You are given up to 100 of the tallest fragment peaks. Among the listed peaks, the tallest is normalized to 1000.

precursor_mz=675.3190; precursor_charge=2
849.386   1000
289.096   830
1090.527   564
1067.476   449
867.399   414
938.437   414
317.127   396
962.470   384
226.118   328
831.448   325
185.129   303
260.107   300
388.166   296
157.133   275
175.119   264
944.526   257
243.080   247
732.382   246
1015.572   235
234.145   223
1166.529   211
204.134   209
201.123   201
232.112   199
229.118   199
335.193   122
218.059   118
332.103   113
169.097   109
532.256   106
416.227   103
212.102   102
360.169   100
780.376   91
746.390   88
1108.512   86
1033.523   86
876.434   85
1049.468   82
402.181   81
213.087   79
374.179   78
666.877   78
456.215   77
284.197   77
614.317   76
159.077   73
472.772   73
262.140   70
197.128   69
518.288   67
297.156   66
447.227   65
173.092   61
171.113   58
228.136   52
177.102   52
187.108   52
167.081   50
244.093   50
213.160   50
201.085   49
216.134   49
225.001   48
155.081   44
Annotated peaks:
y_2 +GK: 204.13
y_5 +NSL: 518.29
y_8 +GNC[+57.0215]: 849.39
y_9 +I: 962.47
y_10 +A: 1033.52
y_11 +G: 1090.53
b_2 +VC[+57.0215]: 260.11
b_3 +G: 317.13
b_4 +A: 388.17
y_2-NH3: 187.11
a_2: 232.11
a_4: 360.17
internal C[+57.0215]GA: 289.10
internal GNC[+57.0215]: 332.10
internal C[+57.0215]GAI: 402.18
Best hit: VC[+57.0215]GAIGNC[+57.0215]NSLGK, 0.99
Error: +0.5 ppm
Matched intensity: 40%
Cleavages seen: 6 of 12
Observed mass: 1348.623 Da
Residues the ladder does not order: V1-C2, G6-C8, N9-L11, G12-K13

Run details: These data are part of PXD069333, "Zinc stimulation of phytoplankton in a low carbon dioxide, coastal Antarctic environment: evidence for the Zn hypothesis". Digestion: trypsin. Instrument of acquisition: Orbitrap Fusion.